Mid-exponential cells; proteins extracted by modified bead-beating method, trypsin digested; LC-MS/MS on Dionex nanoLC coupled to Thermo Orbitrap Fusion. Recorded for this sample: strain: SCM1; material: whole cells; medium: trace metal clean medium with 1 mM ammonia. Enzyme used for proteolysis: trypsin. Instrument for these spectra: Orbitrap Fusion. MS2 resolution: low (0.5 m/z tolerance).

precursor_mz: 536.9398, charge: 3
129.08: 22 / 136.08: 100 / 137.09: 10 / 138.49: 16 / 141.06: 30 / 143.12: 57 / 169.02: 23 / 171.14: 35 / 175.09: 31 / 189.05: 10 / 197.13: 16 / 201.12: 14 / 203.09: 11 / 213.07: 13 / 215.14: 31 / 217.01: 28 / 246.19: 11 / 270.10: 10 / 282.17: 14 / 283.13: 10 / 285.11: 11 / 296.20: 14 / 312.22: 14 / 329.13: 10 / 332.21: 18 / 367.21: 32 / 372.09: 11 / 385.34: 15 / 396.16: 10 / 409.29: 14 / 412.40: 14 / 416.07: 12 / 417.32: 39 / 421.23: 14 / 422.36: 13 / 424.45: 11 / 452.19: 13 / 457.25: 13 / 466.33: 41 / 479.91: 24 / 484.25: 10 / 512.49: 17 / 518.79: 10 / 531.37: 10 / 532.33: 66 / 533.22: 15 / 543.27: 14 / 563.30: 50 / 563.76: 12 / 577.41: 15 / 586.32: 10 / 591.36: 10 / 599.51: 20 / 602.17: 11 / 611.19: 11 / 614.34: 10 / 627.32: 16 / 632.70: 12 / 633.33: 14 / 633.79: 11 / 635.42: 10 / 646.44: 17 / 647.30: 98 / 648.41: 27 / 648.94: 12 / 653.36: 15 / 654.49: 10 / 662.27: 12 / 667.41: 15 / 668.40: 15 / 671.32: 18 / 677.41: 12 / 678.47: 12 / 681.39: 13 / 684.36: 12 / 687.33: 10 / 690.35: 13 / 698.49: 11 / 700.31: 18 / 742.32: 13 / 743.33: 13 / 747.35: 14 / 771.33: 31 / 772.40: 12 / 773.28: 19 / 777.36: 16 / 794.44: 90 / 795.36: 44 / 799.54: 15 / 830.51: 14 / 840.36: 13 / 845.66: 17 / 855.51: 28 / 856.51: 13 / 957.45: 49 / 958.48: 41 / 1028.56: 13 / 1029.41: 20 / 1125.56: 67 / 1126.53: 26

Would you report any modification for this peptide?
The answer is no.

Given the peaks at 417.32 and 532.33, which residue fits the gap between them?
With a residue mass of 115.03, aspartate (D) matches the gap of 115.01.

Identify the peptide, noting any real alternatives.
AVITVPAYFDDNQR (0.99)

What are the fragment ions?
136.08 (immonium Y) | 143.12 (a2+) | 171.14 (b2+) | 175.09 (y1+) | 385.34 (b4+) | 417.32 (y3+) | 466.33 (b5-H2O+) | 532.33 (y4+) | 533.22 (y4+ isotope) | 563.30 (y9++) | 647.30 (y5+) | 648.41 (y5+ isotope) | 777.36 (y6-NH3+) | 794.44 (y6+) | 795.36 (y6+ isotope) | 957.45 (y7+) | 1028.56 (y8+) | 1125.56 (y9+) | 1126.53 (y9+ isotope)

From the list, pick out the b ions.
b2 and b4.

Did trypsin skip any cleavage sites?
Missed sites: 0.

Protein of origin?
Chaperone protein DnaK (dnaK, A9A135), residues 118 to 131.

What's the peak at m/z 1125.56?
m/z 1125.56 is labelled y9+, which refers to the last 9 residues (PAYFDDNQR), charge 1+.